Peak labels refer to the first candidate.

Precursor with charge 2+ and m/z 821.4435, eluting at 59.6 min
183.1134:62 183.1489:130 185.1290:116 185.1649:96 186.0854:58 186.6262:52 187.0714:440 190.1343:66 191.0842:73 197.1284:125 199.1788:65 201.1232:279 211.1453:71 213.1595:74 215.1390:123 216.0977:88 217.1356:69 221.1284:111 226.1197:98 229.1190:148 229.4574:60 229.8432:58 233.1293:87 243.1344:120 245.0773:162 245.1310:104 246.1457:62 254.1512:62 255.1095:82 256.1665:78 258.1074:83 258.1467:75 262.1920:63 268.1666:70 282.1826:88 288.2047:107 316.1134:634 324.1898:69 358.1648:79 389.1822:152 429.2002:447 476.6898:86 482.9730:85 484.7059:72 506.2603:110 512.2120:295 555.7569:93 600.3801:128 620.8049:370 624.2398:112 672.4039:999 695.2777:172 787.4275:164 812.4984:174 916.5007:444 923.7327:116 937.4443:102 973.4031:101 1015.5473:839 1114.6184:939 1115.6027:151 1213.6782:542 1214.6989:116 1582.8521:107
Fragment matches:
185.1649,int(IV-CO)
187.0714,b2
201.1232,int(VE-CO)
213.1595,int(IV)
215.1390,int(EI-CO)
229.1190,int(VE)
243.1344,int(EI)
245.0773,int(DE)
316.1134,b3
429.2002,b4
672.4039,y6
787.4275,y7
1015.5473,y9
1114.6184,y10
1213.6782,y11
Match: ADEIVVVEDGVIVER
Probability correct: 99%
PTMs: none; Formula: C71H120N18O26; Calculated monoisotopic mass: 1640.8621 Da; Intensity explained: 53%; Backbone bonds with an ion: 7 of 14; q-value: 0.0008; Residues whose order the peaks leave open: A1-D2, V7-E8, G10-R15

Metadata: Sample conditions: organism: Escherichia coli prey with Bdellovibrio bacteriovorus predator; strain: B. bacteriovorus HD100 Δbd0875 on E. coli S17-1; material: empty bdelloplasts enriched by Percoll gradient; genotype: predator deletion of bd0875 (MIDAS adhesin). enzyme=trypsin. Instrument = Q Exactive; fragmentation = HCD.